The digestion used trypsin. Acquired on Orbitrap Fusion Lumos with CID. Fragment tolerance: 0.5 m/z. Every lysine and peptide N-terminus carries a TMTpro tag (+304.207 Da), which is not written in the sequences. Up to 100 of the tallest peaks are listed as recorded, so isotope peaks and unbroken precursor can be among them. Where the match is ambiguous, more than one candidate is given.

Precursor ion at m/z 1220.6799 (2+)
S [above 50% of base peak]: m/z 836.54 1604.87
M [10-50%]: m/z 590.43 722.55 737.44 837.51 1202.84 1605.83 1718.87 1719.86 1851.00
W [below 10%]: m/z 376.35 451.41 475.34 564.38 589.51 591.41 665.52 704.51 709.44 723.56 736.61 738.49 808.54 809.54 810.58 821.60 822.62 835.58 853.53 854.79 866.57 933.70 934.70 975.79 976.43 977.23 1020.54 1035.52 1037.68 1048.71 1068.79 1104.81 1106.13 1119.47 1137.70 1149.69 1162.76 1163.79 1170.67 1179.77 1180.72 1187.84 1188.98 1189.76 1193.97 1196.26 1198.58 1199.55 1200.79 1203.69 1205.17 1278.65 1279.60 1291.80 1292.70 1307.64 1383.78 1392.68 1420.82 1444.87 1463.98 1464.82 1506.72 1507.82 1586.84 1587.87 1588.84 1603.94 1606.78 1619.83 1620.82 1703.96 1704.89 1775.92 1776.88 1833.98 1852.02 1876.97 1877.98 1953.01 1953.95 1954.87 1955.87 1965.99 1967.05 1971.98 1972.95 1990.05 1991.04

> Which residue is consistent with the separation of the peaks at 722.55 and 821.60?
That is a gap of 99.05, so it matches valine (V) (residue mass 99.07).

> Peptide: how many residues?
17 amino acid residues.

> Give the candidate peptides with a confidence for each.
AVDFVPSEENNLVGTLK (near certain)

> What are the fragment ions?
451.41,y1
564.38,y2
665.52,y3
722.55,y4
821.60,y5
934.70,y6
1048.71,y7
1162.76,y8
1291.80,y9
1420.82,y10
1507.82,y11
1604.87,y12
1703.96,y13
1851.00,y14
1965.99,y15
376.35,b1
475.34,b2
590.43,b3
737.44,b4
836.54,b5
1149.69,b8
1278.65,b9
1392.68,b10
1506.72,b11
1619.83,b12
1718.87,b13
1775.92,b14
1876.97,b15
1990.05,b16
704.51,y4-18
1586.84,y12-18
1587.87,y12-17
1833.98,y14-17
1971.98,b16-18
709.44,a4
808.54,a5
591.41,b3+i
723.56,y4+i
738.49,b4+i
822.62,y5+i
837.51,b5+i
1163.79,y8+i
1279.60,b9+i
1292.70,y9+i
1588.84,y12-17+i
1605.83,y12+i
1620.82,b12+i
1704.89,y13+i
1719.86,b13+i
1776.88,b14+i
1852.02,y14+i
1877.98,b15+i
1967.05,y15+i
1972.95,b16-18+i
1991.04,b16+i

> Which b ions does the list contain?
b1, b2, b3, b4, b5, b8, b9, b10, b11, b12, b13, b14, b15 and b16.

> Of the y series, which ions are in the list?
y1, y2, y3, y4, y5, y6, y7, y8, y9, y10, y11, y12, y13, y14 and y15.

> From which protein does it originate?
Pre-rRNA-processing protein TSR1 homolog (TSR1, Q2NL82), residues 257 to 273.

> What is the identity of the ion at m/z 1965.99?
m/z: 1965.99 | Ion: y15 | Description: the last 15 residues (DFVPSEENNLVGTLK), charge 1+